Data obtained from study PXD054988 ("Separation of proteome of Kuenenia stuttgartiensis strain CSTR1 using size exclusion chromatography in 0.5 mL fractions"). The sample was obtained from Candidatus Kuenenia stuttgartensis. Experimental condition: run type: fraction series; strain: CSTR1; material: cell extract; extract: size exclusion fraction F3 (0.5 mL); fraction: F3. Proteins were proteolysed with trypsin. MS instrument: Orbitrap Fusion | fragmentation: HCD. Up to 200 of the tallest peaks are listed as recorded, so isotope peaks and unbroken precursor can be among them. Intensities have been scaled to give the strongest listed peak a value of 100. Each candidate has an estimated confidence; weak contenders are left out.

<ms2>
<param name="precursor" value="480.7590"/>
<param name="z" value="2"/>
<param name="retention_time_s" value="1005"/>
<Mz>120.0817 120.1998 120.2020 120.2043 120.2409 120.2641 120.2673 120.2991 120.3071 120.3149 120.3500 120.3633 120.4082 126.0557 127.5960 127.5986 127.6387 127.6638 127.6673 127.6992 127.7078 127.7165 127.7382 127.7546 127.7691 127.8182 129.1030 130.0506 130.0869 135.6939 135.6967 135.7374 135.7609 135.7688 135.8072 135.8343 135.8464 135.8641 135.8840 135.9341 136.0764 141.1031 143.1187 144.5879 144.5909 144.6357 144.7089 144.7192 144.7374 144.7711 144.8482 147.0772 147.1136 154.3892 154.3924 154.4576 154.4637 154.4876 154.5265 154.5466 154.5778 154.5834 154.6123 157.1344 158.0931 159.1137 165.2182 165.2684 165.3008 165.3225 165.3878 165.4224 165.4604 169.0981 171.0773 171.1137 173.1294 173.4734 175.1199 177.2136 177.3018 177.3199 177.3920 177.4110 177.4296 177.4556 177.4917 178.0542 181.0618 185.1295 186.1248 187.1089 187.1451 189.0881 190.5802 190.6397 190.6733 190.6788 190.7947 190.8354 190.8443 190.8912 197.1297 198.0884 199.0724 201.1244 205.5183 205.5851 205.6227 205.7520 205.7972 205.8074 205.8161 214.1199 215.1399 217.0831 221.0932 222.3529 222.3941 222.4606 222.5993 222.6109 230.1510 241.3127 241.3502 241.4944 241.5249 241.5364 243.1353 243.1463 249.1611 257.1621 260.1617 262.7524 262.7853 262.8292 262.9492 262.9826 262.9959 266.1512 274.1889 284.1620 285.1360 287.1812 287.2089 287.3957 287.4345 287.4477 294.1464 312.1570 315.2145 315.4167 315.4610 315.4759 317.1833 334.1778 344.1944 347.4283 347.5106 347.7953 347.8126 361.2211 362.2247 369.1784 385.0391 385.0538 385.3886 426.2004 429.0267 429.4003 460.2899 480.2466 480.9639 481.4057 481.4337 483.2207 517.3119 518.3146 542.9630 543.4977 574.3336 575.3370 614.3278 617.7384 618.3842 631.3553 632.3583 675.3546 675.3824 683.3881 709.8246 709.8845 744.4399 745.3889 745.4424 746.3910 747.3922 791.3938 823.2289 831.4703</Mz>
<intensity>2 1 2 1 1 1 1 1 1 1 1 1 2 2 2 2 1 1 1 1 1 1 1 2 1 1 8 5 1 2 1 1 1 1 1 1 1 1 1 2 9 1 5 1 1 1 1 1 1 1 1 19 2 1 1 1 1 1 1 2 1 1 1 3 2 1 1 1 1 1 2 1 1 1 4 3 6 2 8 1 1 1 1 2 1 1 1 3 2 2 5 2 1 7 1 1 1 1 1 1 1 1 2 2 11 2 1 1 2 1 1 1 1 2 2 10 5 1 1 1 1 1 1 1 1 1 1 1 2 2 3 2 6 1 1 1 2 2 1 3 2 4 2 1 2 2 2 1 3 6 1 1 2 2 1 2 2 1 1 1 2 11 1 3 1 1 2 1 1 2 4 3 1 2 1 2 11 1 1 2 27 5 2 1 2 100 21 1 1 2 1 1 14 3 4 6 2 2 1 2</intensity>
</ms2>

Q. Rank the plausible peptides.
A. ESIGGGVSVR
Match probability: 0.99
Other candidates: none found

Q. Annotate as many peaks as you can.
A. 631.36 y7; 574.33 y6; 632.36 y7 isotope; 744.44 y8; 361.22 y3; 199.07 b2-H2O; 517.31 y5; 217.08 b2; 175.12 y1; 189.09 a2; 173.13 internal-SI-CO; 312.16 b3-H2O; 575.34 y6 isotope; 143.12 internal-IG-CO; 460.29 y4; 745.44 y8 isotope; 369.18 b4-H2O; 171.11 internal-IG; 344.19 y3-NH3; 831.47 y9; 201.12 internal-SI; 187.11 internal-VS; 614.33 y7-NH3; 274.19 y2; 483.22 b6-H2O; 214.12 internal-GGV; 158.09 y1-NH3; 257.16 y2-NH3; 169.10 internal-VS-H2O; 518.31 y5 isotope; 159.11 internal-VS-CO; 426.20 b5-H2O; 362.22 y3 isotope

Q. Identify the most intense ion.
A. That's y7 at m/z 631.3553, in other words the last 7 residues (GGGVSVR), charge 1+.

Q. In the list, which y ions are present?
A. y1, y2, y3, y4, y5, y6, y7, y8 and y9.

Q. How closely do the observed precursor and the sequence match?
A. The calculated m/z comes out at 480.7591, for an error of -0.2 ppm.

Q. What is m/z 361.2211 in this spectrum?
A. Peak at m/z 361.2211, assigned y3: the last 3 residues (SVR), charge 1+.